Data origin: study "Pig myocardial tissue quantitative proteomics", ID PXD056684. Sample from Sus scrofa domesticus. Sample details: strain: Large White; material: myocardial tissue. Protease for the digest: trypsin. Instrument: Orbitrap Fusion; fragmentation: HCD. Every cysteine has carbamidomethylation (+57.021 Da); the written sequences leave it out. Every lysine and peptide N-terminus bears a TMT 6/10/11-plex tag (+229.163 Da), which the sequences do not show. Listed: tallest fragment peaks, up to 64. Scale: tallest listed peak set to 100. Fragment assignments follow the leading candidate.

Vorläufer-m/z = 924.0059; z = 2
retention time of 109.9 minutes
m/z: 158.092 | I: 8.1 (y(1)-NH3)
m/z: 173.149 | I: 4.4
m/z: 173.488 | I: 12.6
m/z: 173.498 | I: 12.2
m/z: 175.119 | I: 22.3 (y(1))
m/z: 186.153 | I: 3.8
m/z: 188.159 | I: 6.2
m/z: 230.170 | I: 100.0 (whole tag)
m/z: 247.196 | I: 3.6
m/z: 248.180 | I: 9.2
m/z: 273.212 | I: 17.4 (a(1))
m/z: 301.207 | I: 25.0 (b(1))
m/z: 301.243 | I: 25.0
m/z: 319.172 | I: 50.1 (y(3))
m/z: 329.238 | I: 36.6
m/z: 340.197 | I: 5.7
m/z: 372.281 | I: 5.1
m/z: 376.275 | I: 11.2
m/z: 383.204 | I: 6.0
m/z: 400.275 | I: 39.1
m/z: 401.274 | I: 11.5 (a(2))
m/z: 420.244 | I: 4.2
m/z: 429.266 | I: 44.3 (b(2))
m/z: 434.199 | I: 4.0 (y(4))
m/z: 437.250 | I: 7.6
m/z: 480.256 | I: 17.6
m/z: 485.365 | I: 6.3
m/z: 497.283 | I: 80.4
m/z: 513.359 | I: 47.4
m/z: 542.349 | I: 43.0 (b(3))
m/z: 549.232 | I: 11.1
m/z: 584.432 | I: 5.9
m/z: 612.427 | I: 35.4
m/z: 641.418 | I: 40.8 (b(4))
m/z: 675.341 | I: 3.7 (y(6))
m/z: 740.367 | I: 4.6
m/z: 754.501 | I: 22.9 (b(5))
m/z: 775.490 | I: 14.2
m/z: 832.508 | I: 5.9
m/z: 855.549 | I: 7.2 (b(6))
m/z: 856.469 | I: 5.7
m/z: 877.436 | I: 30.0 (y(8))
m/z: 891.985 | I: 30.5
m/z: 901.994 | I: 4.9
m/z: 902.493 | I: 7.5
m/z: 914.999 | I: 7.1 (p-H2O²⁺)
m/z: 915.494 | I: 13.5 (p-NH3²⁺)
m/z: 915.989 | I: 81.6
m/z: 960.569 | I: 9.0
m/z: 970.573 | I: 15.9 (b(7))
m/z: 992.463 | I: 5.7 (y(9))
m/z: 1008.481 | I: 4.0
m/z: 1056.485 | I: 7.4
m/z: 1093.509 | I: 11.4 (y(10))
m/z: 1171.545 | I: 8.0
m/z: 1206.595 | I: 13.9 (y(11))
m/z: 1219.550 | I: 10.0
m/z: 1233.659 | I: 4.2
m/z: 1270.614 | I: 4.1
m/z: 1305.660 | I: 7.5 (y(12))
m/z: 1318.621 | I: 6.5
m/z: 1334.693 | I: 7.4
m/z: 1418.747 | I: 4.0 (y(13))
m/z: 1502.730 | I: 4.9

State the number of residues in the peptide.
Residue count: 15.

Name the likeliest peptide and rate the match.
- AQLVITDTTLQDSGR (0.99)

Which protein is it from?
Obscurin (OBSCN, A0A8W4FKS7), residues 3447 to 3461; number of other genes with the same peptide: 4.

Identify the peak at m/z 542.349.
It is b(3) at m/z 542.349: the first 3 residues (AQL), charge 1+.